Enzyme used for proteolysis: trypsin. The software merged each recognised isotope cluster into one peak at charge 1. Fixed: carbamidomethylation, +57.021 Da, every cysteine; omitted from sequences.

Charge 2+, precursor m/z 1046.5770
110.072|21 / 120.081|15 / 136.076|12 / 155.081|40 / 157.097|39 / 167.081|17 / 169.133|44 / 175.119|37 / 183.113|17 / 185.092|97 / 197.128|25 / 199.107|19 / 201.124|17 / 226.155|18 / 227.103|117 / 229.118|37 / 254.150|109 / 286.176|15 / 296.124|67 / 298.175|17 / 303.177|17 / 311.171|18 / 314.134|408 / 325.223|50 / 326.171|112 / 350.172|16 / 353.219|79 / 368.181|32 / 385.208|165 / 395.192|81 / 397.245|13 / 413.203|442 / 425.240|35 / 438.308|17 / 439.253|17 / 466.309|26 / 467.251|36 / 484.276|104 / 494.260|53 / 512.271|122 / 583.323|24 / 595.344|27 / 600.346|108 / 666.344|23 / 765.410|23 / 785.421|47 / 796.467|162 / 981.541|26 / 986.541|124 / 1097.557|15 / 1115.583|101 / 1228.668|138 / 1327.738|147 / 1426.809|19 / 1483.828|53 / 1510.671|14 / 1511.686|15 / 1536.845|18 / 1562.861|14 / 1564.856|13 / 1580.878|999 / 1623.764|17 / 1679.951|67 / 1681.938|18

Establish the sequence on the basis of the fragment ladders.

The 2+ precursor ion, m/z 1046.5770, has neutral mass 2091.139 Da.

Beginning at water plus a proton (19.018), read the y ions from the C-terminus:
y1 175.119: +156.101 = R
y2 303.177: +128.058 = Q
y ion 600.346: +297.169 = a gap of unknown composition
y ion 796.467: +196.121 = a gap that fits P + V (order open)
y ion 986.541: +190.074 = W(+3.99)
y ion 1115.583: +129.042 = E
y ion 1228.668: +113.085 = L/I
y ion 1327.738: +99.070 = V
y ion 1426.809: +99.071 = V
y ion 1483.828: +57.019 = G
y ion 1580.878: +97.050 = P
y ion 1679.951: +99.073 = V
Difference between MH+ and the last y ion: 412.20 = a gap of unknown composition

b series, reading in from the N-terminus, initial value a proton (1.007):
b2 185.092: +184.085 = a gap that fits P + S (order open)
b3 314.134: +129.042 = E
b4 413.203: +99.069 = V
b5 512.271: +99.068 = V
b7 666.344: +154.073 = a gap that fits G + P (order open)
b8 765.410: +99.066 = V

The steps fix (184.085 Da)EVVPGVVLEW[+3.9949](196.121 Da)(297.169 Da)QR, where a mass stands for residues that they leave open. Leu and Ile weigh the same, so both are written L.

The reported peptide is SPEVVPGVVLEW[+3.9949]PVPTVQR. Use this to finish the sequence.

184.085: SP, 184.085 by calculation
196.121: PV, 196.121 by calculation
297.169: PTV, 297.169 by calculation
The peptide's calculated mass is 2091.136 Da.

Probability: 0.90
Explained peaks:
155.081 → PG internal
157.097 → a2
167.081 → b2-H2O
169.133 → VP-CO internal
175.119 → y1
183.113 → TV-H2O internal
185.092 → b2
197.128 → VP internal
199.107 → PT internal
201.124 → TV internal
227.103 → PE internal
229.118 → EV internal
254.150 → VPG internal
296.124 → b3-H2O
298.175 → VPT internal
303.177 → y2
314.134 → b3
326.171 → PEV internal
353.219 → VVPG internal
385.208 → a4
395.192 → b4-H2O
397.245 → VPTV internal
413.203 → b4
425.240 → PEVV internal
484.276 → a5
494.260 → b5-H2O
512.271 → b5
583.323 → y5-NH3
595.344 → PGVVLE internal
600.346 → y5
666.344 → b7
765.410 → b8
796.467 → y7
986.541 → y8
1115.583 → y9
1228.668 → y10
1327.738 → y11
1426.809 → y12
1483.828 → y13
1562.861 → y14-H2O
1580.878 → y14
1679.951 → y15